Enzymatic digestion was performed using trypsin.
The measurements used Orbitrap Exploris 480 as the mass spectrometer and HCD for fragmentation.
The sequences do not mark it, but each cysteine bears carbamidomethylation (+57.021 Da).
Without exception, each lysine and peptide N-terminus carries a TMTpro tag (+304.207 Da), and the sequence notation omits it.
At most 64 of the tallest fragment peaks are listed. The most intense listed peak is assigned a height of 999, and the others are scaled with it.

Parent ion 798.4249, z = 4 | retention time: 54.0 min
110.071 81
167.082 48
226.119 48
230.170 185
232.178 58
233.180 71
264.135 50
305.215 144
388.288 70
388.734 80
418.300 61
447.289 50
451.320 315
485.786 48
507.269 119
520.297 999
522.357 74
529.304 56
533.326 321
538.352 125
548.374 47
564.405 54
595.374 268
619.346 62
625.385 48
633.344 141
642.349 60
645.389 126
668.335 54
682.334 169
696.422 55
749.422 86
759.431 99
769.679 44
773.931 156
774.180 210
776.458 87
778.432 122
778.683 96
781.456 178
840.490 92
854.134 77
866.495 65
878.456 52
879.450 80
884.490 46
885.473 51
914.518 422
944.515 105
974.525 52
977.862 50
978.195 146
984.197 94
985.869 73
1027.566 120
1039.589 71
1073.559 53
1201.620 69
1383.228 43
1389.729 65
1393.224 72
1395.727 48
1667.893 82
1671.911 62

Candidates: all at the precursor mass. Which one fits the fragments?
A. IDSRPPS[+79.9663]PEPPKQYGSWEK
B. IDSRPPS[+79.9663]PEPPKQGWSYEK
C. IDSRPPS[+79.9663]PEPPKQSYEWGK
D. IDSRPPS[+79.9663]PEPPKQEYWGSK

Selected: D, IDSRPPS[+79.9663]PEPPKQEYWGSK. Compare the matched b and y ions: 11 for A, 11 for B, 11 for C and 15 for D.

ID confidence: 99%
Peak annotations: 520.297 is b7-H3PO4++, 914.518 is y10++, 533.326 is b2, 451.320 is y1, 595.374 is y3, 774.180 is precursor-H3PO4++++ iso1, 781.456 is y4, 682.334 is b9++, 773.931 is precursor-H3PO4++++, 305.215 is intact tag, 633.344 is b9-H3PO4++, 538.352 is y2, 1027.566 is y12++, 944.515 is y5, 759.431 is b4-NH3, 776.458 is b4, 388.734 is b4++, 1039.589 is b7-H3PO4, 1201.620 is y7, 418.300 is b1, 1073.559 is y6, 485.786 is b6++